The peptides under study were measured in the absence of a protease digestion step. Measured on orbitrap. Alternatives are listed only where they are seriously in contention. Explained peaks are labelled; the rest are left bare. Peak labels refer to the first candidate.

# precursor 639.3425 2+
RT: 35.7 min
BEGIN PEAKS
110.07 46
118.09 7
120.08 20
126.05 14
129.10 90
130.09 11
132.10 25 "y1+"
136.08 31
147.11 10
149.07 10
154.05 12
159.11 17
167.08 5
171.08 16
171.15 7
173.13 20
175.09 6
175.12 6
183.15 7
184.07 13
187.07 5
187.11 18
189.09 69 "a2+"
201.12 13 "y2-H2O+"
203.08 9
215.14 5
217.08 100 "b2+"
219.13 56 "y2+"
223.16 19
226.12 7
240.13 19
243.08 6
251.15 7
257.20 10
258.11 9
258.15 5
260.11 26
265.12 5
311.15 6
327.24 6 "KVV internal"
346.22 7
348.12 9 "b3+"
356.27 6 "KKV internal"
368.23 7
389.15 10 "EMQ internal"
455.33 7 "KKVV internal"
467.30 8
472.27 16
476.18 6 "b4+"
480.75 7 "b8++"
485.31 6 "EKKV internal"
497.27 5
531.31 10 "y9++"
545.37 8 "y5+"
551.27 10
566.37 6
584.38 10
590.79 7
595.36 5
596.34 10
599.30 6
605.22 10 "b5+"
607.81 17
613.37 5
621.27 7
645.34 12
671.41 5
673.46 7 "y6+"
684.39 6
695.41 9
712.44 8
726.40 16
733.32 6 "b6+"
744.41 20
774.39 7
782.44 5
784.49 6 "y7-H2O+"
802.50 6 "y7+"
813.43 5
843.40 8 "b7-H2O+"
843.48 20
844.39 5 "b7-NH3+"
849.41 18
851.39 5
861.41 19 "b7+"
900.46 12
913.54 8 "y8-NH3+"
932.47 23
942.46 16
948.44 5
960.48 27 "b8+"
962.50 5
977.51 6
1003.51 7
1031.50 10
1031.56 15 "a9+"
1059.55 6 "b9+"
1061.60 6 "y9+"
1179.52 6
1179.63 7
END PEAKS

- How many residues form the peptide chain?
  11 residues.

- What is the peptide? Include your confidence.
  1. SEMQEKKVVSL (99%)

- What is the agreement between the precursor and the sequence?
  By calculation the m/z is 639.3421, which means an error of +0.6 ppm.